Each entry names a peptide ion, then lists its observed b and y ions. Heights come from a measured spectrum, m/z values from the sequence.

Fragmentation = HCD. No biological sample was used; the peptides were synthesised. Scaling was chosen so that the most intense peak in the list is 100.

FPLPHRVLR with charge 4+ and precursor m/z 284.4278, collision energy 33
175.119	41	y1
259.833	1	y6^3+
272.190	5	y4^2+
288.203	6	y2
340.719	29	y5^2+
387.271	19	y3
389.246	100	y6^2+
445.788	20	y7^2+
543.373	3	y4
680.431	2	y5

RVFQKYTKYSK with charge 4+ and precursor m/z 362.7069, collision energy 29
147.113	25	y1
199.108	12	y3^2+
202.126	2	b3^2+
234.145	55	y2
256.177	100	b2
313.679	4	y5^2+
395.211	24	y6^2+
397.208	70	y3
403.245	72	b3
405.561	3	b9^3+
411.735	13	b6^2+
431.240	2	y10^3+
434.572	3	b10^3+
459.258	13	y7^2+
462.259	12	b7^2+
523.287	2	y8^2+
525.303	15	y4
526.306	17	b8^2+
531.304	39	b4
626.351	25	y5
659.399	17	b5
789.414	24	y6
822.462	3	b6
923.510	2	b7

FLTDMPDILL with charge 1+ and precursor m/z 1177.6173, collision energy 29
245.186	6	y2
261.160	25	b2
358.270	6	y3
362.207	9	b3
477.234	41	b4
570.350	100	y5
608.275	37	b5
701.390	13	y6
705.328	4	b6
820.355	19	b7
933.439	30	b8

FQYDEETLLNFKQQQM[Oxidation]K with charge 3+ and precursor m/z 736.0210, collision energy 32
147.113	17	y1
276.134	100	b2
294.148	19	y2
422.207	5	y3
439.198	4	b3
477.247	2	y7^2+
534.269	5	y8^2+
550.265	9	y4
590.811	7	y9^2+
647.353	5	y10^2+
678.324	14	y5
697.877	14	y11^2+
762.398	11	y12^2+
806.419	17	y6
826.919	10	y13^2+
884.433	17	y14^2+
953.487	19	y7
956.957	2	b15^2+
965.964	28	y15^2+
1067.530	33	y8
1180.614	19	y9
1293.698	5	y10
1394.746	5	y11

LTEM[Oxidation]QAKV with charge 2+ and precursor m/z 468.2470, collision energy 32
118.086	13	y1
215.139	34	b2
246.181	33	y2
296.660	1	y5^2+
317.218	17	y3
344.182	3	b3
361.181	2	y6^2+
409.707	1	b7^2+
411.705	13	y7^2+
445.277	17	y4
491.217	3	b4
592.312	41	y5
619.276	2	b5
690.313	5	b6
721.355	81	y6
822.403	100	y7

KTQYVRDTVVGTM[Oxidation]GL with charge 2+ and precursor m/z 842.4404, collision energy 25
132.102	5	y1
189.123	3	y2
230.150	10	b2
336.159	57	y3
437.206	12	y4
494.228	76	y5
593.296	55	y6
595.830	13	b10^2+
620.340	9	b5
624.341	5	b11^2+
674.865	25	b12^2+
692.365	8	y7
727.869	9	y13^2+
748.382	82	b13^2+
776.893	100	b14^2+
778.393	10	y14^2+
793.412	12	y8
891.468	20	b7
992.516	9	b8
1064.541	10	y10
1091.584	51	b9
1163.609	13	y11
1190.653	92	b10
1247.674	13	b11
1326.672	10	y12
1348.722	11	b12
1454.731	5	y13

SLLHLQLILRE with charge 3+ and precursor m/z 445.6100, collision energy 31
148.060	7	y1
201.123	32	b2
304.162	7	y2
346.708	8	b6^2+
417.246	98	y3
451.266	17	b4
511.311	82	y8^2+
530.330	75	y4
564.350	11	b5
567.853	59	y9^2+
624.395	12	y10^2+
643.414	54	y5
692.409	29	b6
771.472	52	y6
805.493	18	b7
884.556	100	y7

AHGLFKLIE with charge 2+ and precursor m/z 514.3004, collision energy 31
148.060	15	y1
209.103	100	b2
261.145	28	y2
266.125	21	b3
327.690	3	b6^2+
379.209	15	b4
384.232	25	b7^2+
440.774	10	b8^2+
478.782	37	y8^2+
502.324	11	y4
526.277	18	b5
649.392	6	y5
654.372	15	b6
762.476	3	y6
767.456	22	b7
819.497	24	y7

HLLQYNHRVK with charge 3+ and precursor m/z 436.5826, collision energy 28
147.113	16	y1
246.181	7	y2
246.650	6	b4^2+
251.150	72	b2
270.174	19	y4^2+
327.196	8	y5^2+
364.234	18	b3
402.282	21	y3
408.727	13	y6^2+
453.733	3	b7^2+
472.757	16	y7^2+
492.293	50	b4
529.299	100	y8^2+
531.783	20	b8^2+
539.341	51	y4
581.317	13	b9^2+
585.841	94	y9^2+
653.384	38	y5
655.356	16	b5
769.399	10	b6
816.448	33	y6
944.506	9	y7

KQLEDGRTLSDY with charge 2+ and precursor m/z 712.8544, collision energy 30
182.081	11	y1
257.161	16	b2
297.108	11	y2
370.245	11	b3
384.140	5	y3
499.287	5	b4
521.288	14	b9^2+
564.804	11	b10^2+
614.314	16	b5
622.318	43	b11^2+
648.807	5	y11^2+
811.394	41	y7
827.437	3	b7
926.421	30	y8
1041.569	3	b9
1055.464	41	y9
1168.548	100	y10
1296.607	41	y11

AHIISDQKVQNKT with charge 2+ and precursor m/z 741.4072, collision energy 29
209.103	100	b2
248.160	7	y2
322.187	86	b3
362.203	8	y3
435.271	17	b4
490.262	8	y4
522.303	4	b5
524.275	1	y9^2+
560.809	2	b10^2+
589.330	5	y5
617.831	4	b11^2+
681.878	21	b12^2+
705.889	13	y12^2+
717.425	4	y6
765.389	5	b7
845.484	9	y7
893.484	6	b8
960.511	7	y8
992.552	8	b9
1047.543	32	y9
1120.611	8	b10
1160.627	43	y10
1234.654	4	b11
1273.711	29	y11